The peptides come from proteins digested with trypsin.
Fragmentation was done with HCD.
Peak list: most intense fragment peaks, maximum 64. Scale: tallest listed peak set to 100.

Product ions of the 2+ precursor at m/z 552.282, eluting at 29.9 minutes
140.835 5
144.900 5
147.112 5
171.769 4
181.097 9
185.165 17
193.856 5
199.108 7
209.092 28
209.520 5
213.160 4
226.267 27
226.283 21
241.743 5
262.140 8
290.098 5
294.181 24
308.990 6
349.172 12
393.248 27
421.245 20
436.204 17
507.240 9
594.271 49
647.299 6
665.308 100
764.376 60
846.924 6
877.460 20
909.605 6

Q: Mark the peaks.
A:
* 147.11 = y1
* 262.14 = y2
* 349.17 = y3
* 436.20 = y4
* 507.24 = y5
* 594.27 = y6
* 665.31 = y7
* 764.38 = y8
* 877.46 = y9
* 647.30 = y7-18
* 209.09 = b2-18
* 421.25 = b4-18
* 199.11 = a2
* 185.17 = internal IV-28
* 213.16 = internal IV
* 290.10 = internal SSD

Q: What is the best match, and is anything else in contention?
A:
- EPIVASASSDK (0.99)

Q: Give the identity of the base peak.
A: The peak at m/z 665.308 is the ion y7, which here means the last 7 residues (ASASSDK), charge 1+.

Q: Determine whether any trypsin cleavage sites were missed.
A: None were missed.

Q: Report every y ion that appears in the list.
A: y1, y2, y3, y4, y5, y6, y7, y8 and y9.